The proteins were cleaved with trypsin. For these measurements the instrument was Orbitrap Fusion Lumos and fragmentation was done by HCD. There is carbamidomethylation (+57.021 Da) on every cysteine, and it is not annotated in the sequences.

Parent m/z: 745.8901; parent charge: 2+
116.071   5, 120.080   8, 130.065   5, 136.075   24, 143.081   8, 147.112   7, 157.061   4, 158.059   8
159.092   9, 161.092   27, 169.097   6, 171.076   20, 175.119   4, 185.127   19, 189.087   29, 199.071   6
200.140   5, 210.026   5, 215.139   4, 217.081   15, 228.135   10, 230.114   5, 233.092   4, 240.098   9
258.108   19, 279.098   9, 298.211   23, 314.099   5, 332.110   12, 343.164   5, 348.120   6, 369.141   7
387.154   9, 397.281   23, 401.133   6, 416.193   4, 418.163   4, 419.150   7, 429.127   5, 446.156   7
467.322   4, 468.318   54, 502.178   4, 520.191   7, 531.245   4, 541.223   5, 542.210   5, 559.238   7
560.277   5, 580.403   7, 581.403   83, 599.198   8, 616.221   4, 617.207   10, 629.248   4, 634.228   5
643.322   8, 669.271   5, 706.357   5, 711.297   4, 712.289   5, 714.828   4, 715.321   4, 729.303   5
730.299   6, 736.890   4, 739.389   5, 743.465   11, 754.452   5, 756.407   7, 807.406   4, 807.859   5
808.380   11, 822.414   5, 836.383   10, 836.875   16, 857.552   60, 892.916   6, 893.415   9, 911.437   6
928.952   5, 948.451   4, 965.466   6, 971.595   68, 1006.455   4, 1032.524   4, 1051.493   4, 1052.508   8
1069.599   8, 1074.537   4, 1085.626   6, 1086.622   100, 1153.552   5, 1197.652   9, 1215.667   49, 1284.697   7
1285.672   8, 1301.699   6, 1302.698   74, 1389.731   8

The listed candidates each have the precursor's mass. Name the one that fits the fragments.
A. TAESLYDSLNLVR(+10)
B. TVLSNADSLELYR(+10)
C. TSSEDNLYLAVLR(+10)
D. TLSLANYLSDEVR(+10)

C - TSSEDNLYLAVLR(+10). Matched b and y ion counts: 3 for A, 2 for B, 14 for C and 3 for D.

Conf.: confident, 99%
Explained peaks: 136.075 (immonium Y); 161.092 (a2); 171.076 (b2-H2O); 185.127 (y1); 189.087 (b2); 199.071 (internal SE-H2O); 200.140 (internal NL-CO); 217.081 (internal SE); 228.135 (internal NL); 258.108 (b3-H2O); 298.211 (y2); 314.099 (internal SED-H2O); 332.110 (internal SED); 343.164 (internal DNL); 387.154 (b4-H2O); 397.281 (y3); 446.156 (internal SEDN); 468.318 (y4); 502.178 (b5-H2O); 520.191 (b5); 581.403 (y5); 616.221 (b6-H2O); 617.207 (b6-NH3); 634.228 (b6); 729.303 (b7-H2O); 730.299 (b7-NH3); 736.890 (parent-H2O^2); 857.552 (y7); 971.595 (y8); 1069.599 (y9-NH3); 1086.622 (y9); 1197.652 (y10-H2O); 1215.667 (y10); 1284.697 (y11-H2O); 1285.672 (y11-NH3); 1302.698 (y11); 1389.731 (y12)